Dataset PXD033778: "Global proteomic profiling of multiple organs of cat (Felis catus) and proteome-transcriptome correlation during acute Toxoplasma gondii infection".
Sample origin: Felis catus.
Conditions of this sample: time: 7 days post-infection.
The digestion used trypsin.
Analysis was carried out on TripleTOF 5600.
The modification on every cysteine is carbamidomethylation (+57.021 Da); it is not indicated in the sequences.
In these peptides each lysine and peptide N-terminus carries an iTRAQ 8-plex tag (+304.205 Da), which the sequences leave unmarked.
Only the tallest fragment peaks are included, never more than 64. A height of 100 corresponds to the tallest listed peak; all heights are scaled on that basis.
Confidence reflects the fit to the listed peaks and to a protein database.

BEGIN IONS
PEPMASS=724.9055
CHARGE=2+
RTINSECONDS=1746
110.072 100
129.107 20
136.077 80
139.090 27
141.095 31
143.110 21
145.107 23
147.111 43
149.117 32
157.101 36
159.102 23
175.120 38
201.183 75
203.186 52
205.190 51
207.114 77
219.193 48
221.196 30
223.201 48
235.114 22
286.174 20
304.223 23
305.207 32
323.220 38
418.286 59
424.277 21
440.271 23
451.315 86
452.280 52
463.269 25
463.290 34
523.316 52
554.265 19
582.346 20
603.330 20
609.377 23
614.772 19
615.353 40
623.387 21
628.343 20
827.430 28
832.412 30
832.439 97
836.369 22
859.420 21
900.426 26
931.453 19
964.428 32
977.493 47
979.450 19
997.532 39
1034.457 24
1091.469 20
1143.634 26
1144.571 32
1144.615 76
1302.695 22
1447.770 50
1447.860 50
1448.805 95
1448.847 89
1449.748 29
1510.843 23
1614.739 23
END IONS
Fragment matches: 424.277 a1+ | 451.315 y1+ | 452.280 b1+ | 523.316 b2+ | 582.346 y2+ | 827.430 y4+ | 997.532 y6+ | 1448.805 precursor+
Call: FAVMNMK (0.90)
Intensity explained: 16% | Bonds covered: 5 of 6 | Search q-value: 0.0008 | Measured neutral mass: 1447.796 Da | Stretches of unproven order: M4-N5